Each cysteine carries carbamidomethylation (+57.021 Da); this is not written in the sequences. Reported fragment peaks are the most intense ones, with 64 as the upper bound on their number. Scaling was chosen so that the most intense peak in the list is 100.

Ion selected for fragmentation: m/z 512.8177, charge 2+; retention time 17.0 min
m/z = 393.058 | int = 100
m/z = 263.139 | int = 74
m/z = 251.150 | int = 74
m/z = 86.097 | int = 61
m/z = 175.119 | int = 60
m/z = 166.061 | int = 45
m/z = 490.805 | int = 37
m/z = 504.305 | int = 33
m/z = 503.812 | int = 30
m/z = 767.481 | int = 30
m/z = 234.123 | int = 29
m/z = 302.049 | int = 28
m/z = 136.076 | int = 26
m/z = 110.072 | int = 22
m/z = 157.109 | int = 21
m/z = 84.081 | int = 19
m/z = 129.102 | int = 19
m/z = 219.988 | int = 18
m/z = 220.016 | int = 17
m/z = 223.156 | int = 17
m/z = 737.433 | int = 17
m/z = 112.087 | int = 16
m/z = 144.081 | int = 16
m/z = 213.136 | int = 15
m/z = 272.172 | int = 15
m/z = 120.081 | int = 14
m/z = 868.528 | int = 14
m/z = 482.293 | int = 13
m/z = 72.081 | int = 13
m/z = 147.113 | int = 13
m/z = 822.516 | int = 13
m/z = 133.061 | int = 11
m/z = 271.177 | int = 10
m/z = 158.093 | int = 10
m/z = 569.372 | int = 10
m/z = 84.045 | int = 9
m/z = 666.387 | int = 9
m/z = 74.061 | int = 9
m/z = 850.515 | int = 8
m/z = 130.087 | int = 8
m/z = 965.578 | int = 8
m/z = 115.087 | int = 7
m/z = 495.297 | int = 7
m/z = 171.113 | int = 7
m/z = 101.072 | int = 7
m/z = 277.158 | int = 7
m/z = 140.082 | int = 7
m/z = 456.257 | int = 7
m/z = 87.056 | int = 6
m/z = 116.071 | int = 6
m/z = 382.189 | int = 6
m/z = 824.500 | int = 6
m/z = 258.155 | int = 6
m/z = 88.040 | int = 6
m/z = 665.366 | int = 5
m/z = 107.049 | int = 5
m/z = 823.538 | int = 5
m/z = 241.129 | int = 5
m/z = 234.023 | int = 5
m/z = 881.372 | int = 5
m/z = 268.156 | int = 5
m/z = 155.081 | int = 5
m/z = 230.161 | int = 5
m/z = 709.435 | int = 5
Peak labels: 175.12: y1 +R; 569.37: y5; 767.48: y7 +PT; 868.53: y8 +T; 258.16: b2 +RT; 456.26: b4 +PT; 277.16: b5^2 +P; 666.39: b6 +L; 737.43: b7 +A; 850.52: b8 +L; 157.11: y1-H2O; 158.09: y1-NH3; 271.18: y2-NH3; 241.13: b2-NH3; 268.16: b5-H2O^2; 230.16: a2; 709.44: a7; 822.52: a8; 503.81: precursor-H2O^2; 504.31: precursor-NH3^2; 74.06: imm. T; 86.10: imm. L/I; 112.09: imm. R-NH3
Best candidate: RTPTPLALR - very strong
Formula: C45H81N15O12
Theoretical neutral mass: 1023.6189 Da
Backbone bonds with an ion: 7 of 8
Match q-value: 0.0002
Residues whose order the peaks leave open: P3-T4

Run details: For digestion, trypsin was used. Data were collected with HCD fragmentation on Q Exactive HF.